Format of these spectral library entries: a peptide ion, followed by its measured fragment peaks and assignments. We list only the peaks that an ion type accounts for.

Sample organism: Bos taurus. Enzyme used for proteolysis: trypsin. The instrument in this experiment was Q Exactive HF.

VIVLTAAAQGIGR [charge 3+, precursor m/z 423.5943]
101.071 176 imm Q
115.086 88 int(AA-CO)
143.081 69 int(AA)
145.097 52 int(TA-CO)
158.092 48 y1-NH3
173.092 69 int(TA)
175.119 180 y1
185.165 959 a2
187.144 43 int(LT-CO)
200.103 77 int(AQ)
213.160 544 b2
215.113 92 y2-NH3
215.138 41 int(LT)
232.140 230 y2
244.127 46 int(TAA)
296.196 97 int(VLT-H2O)
312.226 111 b3
314.208 43 int(VLT)
345.224 81 y3
385.241 41 int(VLTA)
402.246 999 y4
508.346 68 b5-H2O
513.277 324 y5-NH3
530.303 394 y5
579.383 102 b6-H2O
597.394 52 b6
601.338 306 y6
668.439 41 b7
672.377 239 y7
743.408 149 y8
844.466 237 y9
Confidence in the match: 0.99

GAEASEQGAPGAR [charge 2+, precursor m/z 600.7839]
101.072 425 a2
102.055 262 imm E
129.066 501 b2
175.119 331 y1
258.109 466 b3
400.229 999 y4
528.287 758 y6
656.340 329 y7
785.384 274 y8
872.417 735 y9
943.449 276 y10
Confidence in the match: 0.99

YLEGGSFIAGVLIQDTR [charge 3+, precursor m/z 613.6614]
136.076 840 imm Y
175.119 556 y1
228.134 144 int(AGV)
242.150 141 int(IAG)
249.160 449 a2
276.167 995 y2
277.153 164 b2
519.252 834 y4
632.336 999 y5
736.329 187 b7-H2O
745.421 912 y6
844.485 198 y7
849.409 150 b8-H2O
867.430 197 b8
901.507 698 y8
972.544 477 y9
Confidence in the match: 0.99

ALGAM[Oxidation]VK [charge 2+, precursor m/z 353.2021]
72.081 415 imm V
84.081 335 imm K-NH3
86.097 999 imm L/I
129.102 206 y1-H2O
130.086 36 y1-NH3
147.113 99 y1
157.134 890 a2
171.113 25 int(LG)
185.129 169 b2
246.182 32 y2
276.101 133 int(GAM[Oxidation])
317.682 40 y6++
393.217 27 y3
446.245 26 y4-H2O
457.276 326 y5-CH4SO
464.259 24 y4
521.275 487 y5
Confidence in the match: 0.99